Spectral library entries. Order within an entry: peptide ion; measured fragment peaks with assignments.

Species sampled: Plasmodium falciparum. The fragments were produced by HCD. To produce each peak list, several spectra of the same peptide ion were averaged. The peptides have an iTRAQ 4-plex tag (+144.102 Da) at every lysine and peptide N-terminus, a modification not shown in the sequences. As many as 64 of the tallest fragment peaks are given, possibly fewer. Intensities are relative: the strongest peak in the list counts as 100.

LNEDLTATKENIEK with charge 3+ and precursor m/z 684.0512
```text
110.071: 15
129.102: 6
130.049: 3
136.076: 23
145.109: 39 "whole tag"
175.119: 9
181.060: 8
183.149: 3
201.123: 5
209.055: 5
226.082: 5
228.182: 8
246.193: 8
274.188: 6 "y1-NH3"
291.215: 100 "y1"
301.200: 5
348.236: 60
372.236: 9 "b2"
402.247: 31 "y2-H2O"
404.298: 11
405.258: 5
420.258: 35 "y2"
473.284: 11 "a3"
524.815: 19 "y6^2"
533.342: 17 "y3"
575.340: 28 "y7^2"
610.859: 29 "y8^2"
616.306: 84 "b4"
623.866: 7
628.859: 8 "b9-H2O^2"
630.360: 8 "y4-NH3"
637.863: 13 "b9^2"
647.386: 32 "y4"
661.384: 33 "y9^2"
669.044: 11
669.374: 19
677.707: 10
678.046: 32 "prec-H2O^3"
678.379: 48 "prec-NH3^3"
702.385: 19 "b10^2"
708.921: 6 "y10-H2O^2"
717.424: 5
717.924: 45 "y10^2"
729.391: 17 "b5"
758.414: 8 "y5-H2O"
759.407: 16 "b11^2"
775.437: 17 "y11^2"
776.428: 23 "y5"
812.429: 12 "b6-H2O"
815.947: 7 "b12^2"
830.442: 6 "b6"
831.449: 7 "y12-NH3^2"
839.959: 10 "y12^2"
880.470: 11 "b13^2"
883.467: 6 "b7-H2O"
887.974: 6 "y13-H2O^2"
888.473: 11 "y13-NH3^2"
896.979: 36 "y13^2"
944.510: 9
952.515: 12
953.523: 60
1048.628: 6 "y6"
```
Conf.: near certain